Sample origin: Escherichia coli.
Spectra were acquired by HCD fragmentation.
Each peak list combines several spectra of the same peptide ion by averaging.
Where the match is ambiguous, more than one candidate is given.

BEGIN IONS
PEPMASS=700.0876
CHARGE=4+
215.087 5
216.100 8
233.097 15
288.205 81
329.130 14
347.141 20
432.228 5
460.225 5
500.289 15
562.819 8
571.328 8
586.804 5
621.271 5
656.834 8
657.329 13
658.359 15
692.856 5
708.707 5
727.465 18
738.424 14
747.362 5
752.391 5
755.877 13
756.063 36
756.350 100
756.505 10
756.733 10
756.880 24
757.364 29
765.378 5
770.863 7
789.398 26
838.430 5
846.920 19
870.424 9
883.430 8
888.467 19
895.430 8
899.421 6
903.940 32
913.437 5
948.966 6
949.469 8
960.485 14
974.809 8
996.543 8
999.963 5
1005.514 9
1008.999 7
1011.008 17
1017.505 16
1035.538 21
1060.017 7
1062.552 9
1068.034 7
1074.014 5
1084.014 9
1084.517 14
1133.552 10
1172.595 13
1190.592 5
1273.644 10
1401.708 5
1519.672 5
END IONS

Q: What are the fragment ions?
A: 216.100 -> int. TN; 288.205 -> y2; 500.289 -> y4; 571.328 -> y5; 586.804 -> y10^2; 658.359 -> y6; 756.880 -> y13-17^2; 765.378 -> y13^2; 789.398 -> y7; 846.920 -> y14^2; 888.467 -> y8; 895.430 -> y15-17^2; 903.940 -> y15^2; 960.485 -> y16^2; 1008.999 -> y17-17^2; 1017.505 -> y17^2; 1035.538 -> y9; 1068.034 -> y18^2; 1172.595 -> y10; 1273.644 -> y11; 1401.708 -> y12

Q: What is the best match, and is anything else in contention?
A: M[Oxidation]ETTALTNLNYQQTHFVMSAPDIR (firm)

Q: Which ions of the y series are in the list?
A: y2, y4, y5, y6, y7, y8, y9, y10, y11, y12, y13, y14, y15, y16, y17 and y18.

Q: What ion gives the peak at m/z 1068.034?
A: The peak at m/z 1068.034 is y18^2: the last 18 residues (TNLNYQQTHFVMSAPDIR), charge 2+.